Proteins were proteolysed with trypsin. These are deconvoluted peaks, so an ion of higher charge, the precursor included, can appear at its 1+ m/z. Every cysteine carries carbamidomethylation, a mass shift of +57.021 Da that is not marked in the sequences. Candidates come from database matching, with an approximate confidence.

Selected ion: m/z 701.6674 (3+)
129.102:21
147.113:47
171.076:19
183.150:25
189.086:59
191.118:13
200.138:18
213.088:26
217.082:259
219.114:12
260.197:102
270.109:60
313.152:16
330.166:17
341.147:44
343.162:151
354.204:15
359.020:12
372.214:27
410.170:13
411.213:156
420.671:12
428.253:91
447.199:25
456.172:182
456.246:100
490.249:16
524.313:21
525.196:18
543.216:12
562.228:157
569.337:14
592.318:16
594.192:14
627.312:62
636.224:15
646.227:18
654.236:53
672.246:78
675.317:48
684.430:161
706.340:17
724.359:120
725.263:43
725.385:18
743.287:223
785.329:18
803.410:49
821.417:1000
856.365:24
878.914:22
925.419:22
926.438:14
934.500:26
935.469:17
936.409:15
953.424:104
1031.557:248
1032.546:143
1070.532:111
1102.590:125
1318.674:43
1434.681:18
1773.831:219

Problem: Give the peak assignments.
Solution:
ion	m/z
y1	147.113
y2	260.197
y4	490.249
y5	627.312
y6	724.359
y7	821.417
y7++	411.213
y8	934.500
y9	1031.557
y10	1102.590
y12	1318.674
y17	1773.831
b2	217.082
b3	330.166
b8	785.329
y1-H2O	129.102
y6-H2O	706.340
y7-H2O	803.410
y17-NH3++	878.914
a2	189.086
int. PD	213.088
int. PDG	270.109
int. PDGA	341.147
int. PPHD	447.199
int. PDGAD	456.172
int. PPHDD	562.228

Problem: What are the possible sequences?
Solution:
1. TDIPDGADSEAPLPPHDDIK (prob. 0.99)

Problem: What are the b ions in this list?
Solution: b2, b3 and b8.